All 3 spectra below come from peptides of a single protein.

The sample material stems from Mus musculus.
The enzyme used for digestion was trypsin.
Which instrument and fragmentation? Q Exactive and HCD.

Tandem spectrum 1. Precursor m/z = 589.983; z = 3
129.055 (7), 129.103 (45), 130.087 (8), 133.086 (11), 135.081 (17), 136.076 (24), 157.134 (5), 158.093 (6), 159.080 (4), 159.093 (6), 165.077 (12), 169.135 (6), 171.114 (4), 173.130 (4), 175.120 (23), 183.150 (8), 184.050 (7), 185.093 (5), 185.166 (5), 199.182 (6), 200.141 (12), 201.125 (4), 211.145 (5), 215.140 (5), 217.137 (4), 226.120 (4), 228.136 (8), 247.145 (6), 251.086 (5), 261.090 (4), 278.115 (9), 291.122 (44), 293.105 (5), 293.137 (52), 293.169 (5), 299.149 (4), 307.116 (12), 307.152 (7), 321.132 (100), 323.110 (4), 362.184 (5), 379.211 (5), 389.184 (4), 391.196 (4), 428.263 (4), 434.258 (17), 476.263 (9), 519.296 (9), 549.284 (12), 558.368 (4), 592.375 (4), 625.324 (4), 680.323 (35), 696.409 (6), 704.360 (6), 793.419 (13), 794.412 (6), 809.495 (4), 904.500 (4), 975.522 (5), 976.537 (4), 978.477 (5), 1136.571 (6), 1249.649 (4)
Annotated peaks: 175.120: y1+, 434.258: y3+, 549.284: y4+, 680.323: y5+, 793.419: y6+, 978.477: y8+, 1136.571: y10+, 1249.649: y11+, 625.324: y11++, 519.296: b4+, 904.500: b8+, 975.522: b9+, 158.093: y1-NH3+, 389.184: b3-NH3+, 136.076: imm Y
Proposed peptide: KYNILGTNAIMDKMR (99%)

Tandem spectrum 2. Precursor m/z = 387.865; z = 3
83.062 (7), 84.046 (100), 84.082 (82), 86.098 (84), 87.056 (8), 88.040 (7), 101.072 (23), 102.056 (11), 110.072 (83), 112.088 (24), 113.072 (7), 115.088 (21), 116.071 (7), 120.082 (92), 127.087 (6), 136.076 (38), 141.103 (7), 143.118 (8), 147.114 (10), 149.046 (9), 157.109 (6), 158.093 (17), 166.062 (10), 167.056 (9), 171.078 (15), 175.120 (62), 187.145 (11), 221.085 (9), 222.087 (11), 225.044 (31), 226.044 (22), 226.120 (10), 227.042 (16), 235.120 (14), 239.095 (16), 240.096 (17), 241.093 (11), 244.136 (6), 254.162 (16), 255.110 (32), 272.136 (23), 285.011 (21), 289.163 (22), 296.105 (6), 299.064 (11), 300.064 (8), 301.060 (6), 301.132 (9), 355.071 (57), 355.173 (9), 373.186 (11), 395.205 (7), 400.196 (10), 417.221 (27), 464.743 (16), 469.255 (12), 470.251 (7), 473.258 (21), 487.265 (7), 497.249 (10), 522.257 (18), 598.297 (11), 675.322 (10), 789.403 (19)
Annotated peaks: 175.120: y1+, 289.163: y2+, 417.221: y3+, 789.403: y6+, 395.205: y6++, 473.258: y7++, 373.186: b3+, 598.297: b5+, 157.109: y1-H2O+, 158.093: y1-NH3+, 272.136: y2-NH3+, 400.196: y3-NH3+, 675.322: y5-NH3+, 464.743: y7-NH3++, 522.257: y8-NH3++, 355.173: b3-H2O+, 497.249: internal DRPQ, 84.046: imm Q-NH3, 87.056: imm N, 88.040: imm D, 101.072: imm Q, 112.088: imm R-NH3, 120.082: imm F
Proposed peptide: TDRPQFQNR (99%)

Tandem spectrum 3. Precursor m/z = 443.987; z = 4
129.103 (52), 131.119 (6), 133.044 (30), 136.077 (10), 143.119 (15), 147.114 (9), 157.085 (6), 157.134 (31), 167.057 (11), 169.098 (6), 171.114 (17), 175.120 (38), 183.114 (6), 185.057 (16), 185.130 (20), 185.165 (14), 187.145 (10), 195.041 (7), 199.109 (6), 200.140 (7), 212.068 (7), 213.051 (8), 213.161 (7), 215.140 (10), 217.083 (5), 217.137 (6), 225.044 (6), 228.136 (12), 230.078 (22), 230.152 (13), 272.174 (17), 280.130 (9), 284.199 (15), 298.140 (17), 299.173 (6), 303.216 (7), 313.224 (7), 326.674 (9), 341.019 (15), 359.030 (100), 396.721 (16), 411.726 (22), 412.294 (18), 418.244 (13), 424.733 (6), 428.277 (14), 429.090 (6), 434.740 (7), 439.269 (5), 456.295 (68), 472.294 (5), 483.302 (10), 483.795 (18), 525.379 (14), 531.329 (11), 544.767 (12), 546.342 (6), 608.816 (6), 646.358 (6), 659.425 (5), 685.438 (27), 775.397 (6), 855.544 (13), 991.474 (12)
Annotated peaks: 175.120: y1+, 418.244: y3+, 531.329: y4+, 646.358: y5+, 775.397: y6+, 991.474: y8+, 544.767: y9++, 200.140: b2+, 313.224: b3+, 412.294: b4+, 525.379: b5+, 183.114: b2-NH3+, 133.044: imm C(cam)
Proposed peptide: KAIVIC[Carbamidomethyl]PTDEDLKDR (99%)

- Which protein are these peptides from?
  Heterogeneous nuclear ribonucleoprotein U-like protein 1 (Hnrnpul1, Q8VDM6).

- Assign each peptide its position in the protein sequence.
  TDRPQFQNR (164-172), KYNILGTNAIMDKMR (450-464), KAIVICPTDEDLKDR (528-542).

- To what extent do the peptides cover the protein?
  39 of the 859 residues, or 5%.